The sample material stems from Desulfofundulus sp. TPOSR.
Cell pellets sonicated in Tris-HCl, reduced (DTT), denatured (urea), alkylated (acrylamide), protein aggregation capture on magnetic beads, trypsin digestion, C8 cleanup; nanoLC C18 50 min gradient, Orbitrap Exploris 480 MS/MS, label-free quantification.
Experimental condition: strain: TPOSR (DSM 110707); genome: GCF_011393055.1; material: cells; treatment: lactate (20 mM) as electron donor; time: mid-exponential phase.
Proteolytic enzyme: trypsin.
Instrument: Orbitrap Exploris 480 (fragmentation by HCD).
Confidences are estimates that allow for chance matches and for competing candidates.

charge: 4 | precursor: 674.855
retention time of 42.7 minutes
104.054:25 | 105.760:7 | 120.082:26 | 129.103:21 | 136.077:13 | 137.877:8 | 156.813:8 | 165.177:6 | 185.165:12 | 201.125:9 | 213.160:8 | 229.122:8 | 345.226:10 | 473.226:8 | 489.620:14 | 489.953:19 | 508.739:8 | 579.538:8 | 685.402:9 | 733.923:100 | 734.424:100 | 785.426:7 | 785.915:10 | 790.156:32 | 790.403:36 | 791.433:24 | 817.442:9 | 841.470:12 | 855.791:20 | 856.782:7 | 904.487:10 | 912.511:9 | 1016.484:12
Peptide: M[+15.9949]DMNRPLAAVDPEIARAIELELGR
Probability correct: 0.50
Lower-ranked matches: MDM[+15.9949]NRPLAAVDPEIARAIELELGR - 0.40
Marked peaks (best match):
104.054:25 (imm. M) | 105.760:7 (?) | 120.082:26 (?) | 129.103:21 (?) | 136.077:13 (?) | 137.877:8 (?) | 156.813:8 (?) | 165.177:6 (?) | 185.165:12 (?) | 201.125:9 (?) | 213.160:8 (?) | 229.122:8 (y4-NH3++) | 345.226:10 (y3+) | 473.226:8 (b8++) | 489.620:14 (y13+++) | 489.953:19 (y13+++ iso1) | 508.739:8 (b9++) | 579.538:8 (?) | 685.402:9 (y12++) | 733.923:100 (y13++) | 734.424:100 (y13++ iso1) | 785.426:7 (?) | 785.915:10 (?) | 790.156:32 (?) | 790.403:36 (?) | 791.433:24 (y14++) | 817.442:9 (?) | 841.470:12 (?) | 855.791:20 (?) | 856.782:7 (?) | 904.487:10 (?) | 912.511:9 (?) | 1016.484:12 (b9+)